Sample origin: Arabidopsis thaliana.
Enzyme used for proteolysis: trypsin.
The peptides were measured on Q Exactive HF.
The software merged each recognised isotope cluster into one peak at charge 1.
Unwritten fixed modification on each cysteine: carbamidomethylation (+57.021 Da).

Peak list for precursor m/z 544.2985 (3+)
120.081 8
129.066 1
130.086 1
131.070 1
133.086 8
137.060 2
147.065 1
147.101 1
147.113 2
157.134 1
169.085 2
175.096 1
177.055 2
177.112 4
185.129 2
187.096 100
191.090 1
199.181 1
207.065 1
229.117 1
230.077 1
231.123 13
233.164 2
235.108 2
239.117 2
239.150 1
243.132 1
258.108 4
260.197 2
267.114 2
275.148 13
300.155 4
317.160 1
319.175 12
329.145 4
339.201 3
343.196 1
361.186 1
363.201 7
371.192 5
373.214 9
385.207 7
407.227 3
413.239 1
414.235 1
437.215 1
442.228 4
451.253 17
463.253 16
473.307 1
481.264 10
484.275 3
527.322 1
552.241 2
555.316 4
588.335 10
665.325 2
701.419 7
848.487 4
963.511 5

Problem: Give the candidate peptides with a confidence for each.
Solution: AGELIALDFIDNVIK, good

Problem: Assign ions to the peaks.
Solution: immonium F 120.081, b2 129.066, y1-NH3 130.086, y1 147.113, b3 258.108, y2 260.197, a4 343.196, b4 371.192, y4 473.307, b5 484.275, a6 527.322, b6 555.316, y5 588.335, y6 701.419, y7 848.487, y8 963.511

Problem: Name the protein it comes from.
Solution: Phosphoethanolamine N-methyltransferase 1 (NMT1, Q9FR44), residues 75 to 89 (shared; other genes: 1).

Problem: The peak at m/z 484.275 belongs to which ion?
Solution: The ion b5 accounts for m/z 484.275: the first 5 residues (AGELI), charge 1+.